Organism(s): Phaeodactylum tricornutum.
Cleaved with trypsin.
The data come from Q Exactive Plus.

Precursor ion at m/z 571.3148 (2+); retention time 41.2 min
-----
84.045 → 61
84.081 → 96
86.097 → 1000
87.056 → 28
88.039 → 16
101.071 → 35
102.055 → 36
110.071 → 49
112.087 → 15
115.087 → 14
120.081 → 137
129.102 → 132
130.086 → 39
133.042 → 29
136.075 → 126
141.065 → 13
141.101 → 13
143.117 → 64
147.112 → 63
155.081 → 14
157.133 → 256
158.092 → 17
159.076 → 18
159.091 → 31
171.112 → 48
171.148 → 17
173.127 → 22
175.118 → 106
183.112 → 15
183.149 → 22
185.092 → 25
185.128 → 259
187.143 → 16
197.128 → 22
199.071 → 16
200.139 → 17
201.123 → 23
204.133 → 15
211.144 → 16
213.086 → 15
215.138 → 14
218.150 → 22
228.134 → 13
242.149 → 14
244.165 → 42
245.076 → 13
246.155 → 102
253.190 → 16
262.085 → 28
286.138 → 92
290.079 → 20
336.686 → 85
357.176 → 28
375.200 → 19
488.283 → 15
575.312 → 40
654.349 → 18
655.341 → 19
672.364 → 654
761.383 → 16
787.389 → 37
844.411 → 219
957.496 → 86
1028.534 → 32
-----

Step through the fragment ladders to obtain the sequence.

The 2+ precursor at m/z 571.3148 corresponds to a neutral mass of 1140.615 Da.

Start at 19.018 (water plus a proton) and follow the y series from the C-terminus:
y1 175.118: +156.100 = R
y2 246.155: +71.037 = A
y3 375.200: +129.045 = E
y4 488.283: +113.083 = L/I
y5 575.312: +87.029 = S
y6 672.364: +97.052 = P
y7 787.389: +115.025 = D
y8 844.411: +57.022 = G
y9 957.496: +113.085 = L/I
y10 1028.534: +71.038 = A
The whole peptide (MH+) lies 113.09 above the last y ion, matching L/I

With a proton (1.007) as the starting point, the b ladder from the N-terminus reads:
b2 185.128: +184.121 = maybe A + L/I; order not shown
b ion 654.349: +469.221 = an unassigned stretch

Peptide matched to the spectrum: LAIGDPSLEAR, computed mass 1140.614 Da. Caveat: nothing in these steps tells L from I.

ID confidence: confident, 99%
What each peak is: y1 +R 175.118, y2 +A 246.155, y3 +E 375.200, y4 +L 488.283, y5 +S 575.312, y6 +P 672.364, y6^2 336.686, y7 +D 787.389, y8 +G 844.411, y9 +I 957.496, y10 +A 1028.534, b2 +LA 185.128, b7 654.349, y1-NH3 158.092, y6-NH3 655.341, a2 157.133, internal IG-CO 143.117, internal IG 171.112, internal SL-CO 173.127, internal SL-H2O 183.112, internal PS 185.092, internal SL 201.123, internal DP 213.086, internal AIG 242.149, internal IGD 286.138, internal AIGD 357.176, imm. E-H2O 84.045, imm. L/I 86.097, imm. D 88.039, imm. E 102.055, imm. R-NH3 112.087